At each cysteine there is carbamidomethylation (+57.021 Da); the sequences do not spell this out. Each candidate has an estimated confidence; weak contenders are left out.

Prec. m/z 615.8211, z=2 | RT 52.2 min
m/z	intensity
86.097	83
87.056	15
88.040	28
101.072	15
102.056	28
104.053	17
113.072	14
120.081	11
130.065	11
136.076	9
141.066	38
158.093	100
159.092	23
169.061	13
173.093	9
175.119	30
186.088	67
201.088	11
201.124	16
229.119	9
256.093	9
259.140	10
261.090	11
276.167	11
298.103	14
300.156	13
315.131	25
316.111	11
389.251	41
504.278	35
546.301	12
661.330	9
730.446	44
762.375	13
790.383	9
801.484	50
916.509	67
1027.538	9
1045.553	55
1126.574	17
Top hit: NAEDALLDITR [very high]
Molecular formula: C51H87N15O20
Precursor error: +2.0 ppm
Backbone bonds with an ion: 8 of 10
Precursor neutral mass: 1229.628 Da
Peak identities:
86.097	83	immonium L/I
87.056	15	a1
88.040	28	immonium D
101.072	15	unassigned
102.056	28	immonium E
104.053	17	unassigned
113.072	14	unassigned
120.081	11	unassigned
130.065	11	unassigned
136.076	9	unassigned
141.066	38	unassigned
158.093	100	a2
159.092	23	unassigned
169.061	13	b2-NH3
173.093	9	internal AE-CO
175.119	30	y1
186.088	67	b2
201.088	11	internal AE
201.124	16	internal LD-CO
229.119	9	internal LD
256.093	9	unassigned
259.140	10	y2-NH3
261.090	11	unassigned
276.167	11	y2
298.103	14	b3-NH3
300.156	13	internal DAL
315.131	25	b3
316.111	11	unassigned
389.251	41	y3
504.278	35	y4
546.301	12	unassigned
661.330	9	unassigned
730.446	44	y6
762.375	13	unassigned
790.383	9	unassigned
801.484	50	y7
916.509	67	y8
1027.538	9	y9-H2O
1045.553	55	y9
1126.574	17	unassigned

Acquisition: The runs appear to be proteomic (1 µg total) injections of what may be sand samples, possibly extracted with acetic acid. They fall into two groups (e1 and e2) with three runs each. Digestion: trypsin. Precursor fragmentation: HCD.